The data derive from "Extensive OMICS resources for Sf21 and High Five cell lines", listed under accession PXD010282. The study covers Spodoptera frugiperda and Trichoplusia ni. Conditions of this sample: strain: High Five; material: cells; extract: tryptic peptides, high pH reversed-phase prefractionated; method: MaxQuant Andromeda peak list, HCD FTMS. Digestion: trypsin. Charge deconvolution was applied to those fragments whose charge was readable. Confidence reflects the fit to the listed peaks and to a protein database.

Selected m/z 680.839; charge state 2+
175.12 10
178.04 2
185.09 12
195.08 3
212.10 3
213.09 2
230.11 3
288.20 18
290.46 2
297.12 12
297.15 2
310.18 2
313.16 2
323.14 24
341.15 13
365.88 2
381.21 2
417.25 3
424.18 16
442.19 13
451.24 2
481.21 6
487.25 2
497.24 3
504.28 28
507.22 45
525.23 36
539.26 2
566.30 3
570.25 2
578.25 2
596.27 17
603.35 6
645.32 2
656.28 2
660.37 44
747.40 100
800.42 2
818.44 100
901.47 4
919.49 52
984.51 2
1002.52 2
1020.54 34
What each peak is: y1+ +R at 175.12 | y2+ +L at 288.20 | y3+ +E at 417.25 | y4+ +S at 504.28 | y5+ +V at 603.35 | y6+ +G at 660.37 | y7+ +S at 747.40 | y8+ +A at 818.44 | y9+ +T at 919.49 | y10+ +T at 1020.54 | b2+ +(pyro)-QT at 213.09 | b3+ +Q at 341.15 | b4+ +T at 442.19 | y8-H2O+ at 800.42 | y9-H2O+ at 901.47 | y9-H2O++ at 451.24 | y10-H2O+ at 1002.52 | b2-H2O+ at 195.08 | b3-H2O+ at 323.14 | b4-H2O+ at 424.18 | b5-H2O+ at 525.23 | b6-H2O+ at 596.27 | a2+ at 185.09 | int TQ-H2O at 212.10 | int TQ at 230.11
Peptide: (pyro)-QTQTTASGVSELR - high
Modifications: cyclisation to pyroglutamate on the N-terminus
Elemental formula: C55H93N17O23
Calculated mass: 1359.6630 Da
Intensity explained: 85%
Cleavages seen: 11 of 12
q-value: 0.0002
Measured neutral mass: 1359.663 Da
Stretches of unproven order: Q1-T2